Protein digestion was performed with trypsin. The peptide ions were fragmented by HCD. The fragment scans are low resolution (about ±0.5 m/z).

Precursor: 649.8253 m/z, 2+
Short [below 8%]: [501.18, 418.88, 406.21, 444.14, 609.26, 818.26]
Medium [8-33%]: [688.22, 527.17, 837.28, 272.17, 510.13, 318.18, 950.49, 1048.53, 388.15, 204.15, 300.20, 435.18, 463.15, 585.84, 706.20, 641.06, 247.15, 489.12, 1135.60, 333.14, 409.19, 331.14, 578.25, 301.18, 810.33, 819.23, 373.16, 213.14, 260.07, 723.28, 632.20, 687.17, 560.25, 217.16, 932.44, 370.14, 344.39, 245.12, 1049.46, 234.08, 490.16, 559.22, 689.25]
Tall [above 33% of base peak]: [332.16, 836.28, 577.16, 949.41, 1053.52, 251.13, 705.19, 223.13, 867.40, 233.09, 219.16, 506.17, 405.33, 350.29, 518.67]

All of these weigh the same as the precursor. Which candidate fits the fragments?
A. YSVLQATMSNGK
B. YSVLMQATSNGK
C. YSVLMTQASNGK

Option B: YSVLMQATSNGK. Series b and y, matched ions: 11 for A, 14 for B and 12 for C.

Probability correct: 99%
Annotation: y2 204.15, a2 223.13, b2-H2O 233.09, b2 251.13, y3-H2O 300.20, y3 318.18, b3-H2O 332.16, b3 350.29, y4-NH3 388.15, y4 405.33, y4 M+1 406.21, y8++ 418.88, a4 435.18, b4 463.15, y5-NH3 489.12, y5 506.17, y6-H2O or y11-H2O++ 559.22, y6-NH3 560.25, y6 577.16, y6 M+1 578.25, parent-H2O++ 641.06, y7 705.19, y7 M+1 706.20, y8-H2O 818.26, y8 836.28, y8 M+1 837.28, y9-NH3 932.44, y9 949.41, y9 M+1 950.49, y10 1048.53, y10 M+1 1049.46, y11 1135.60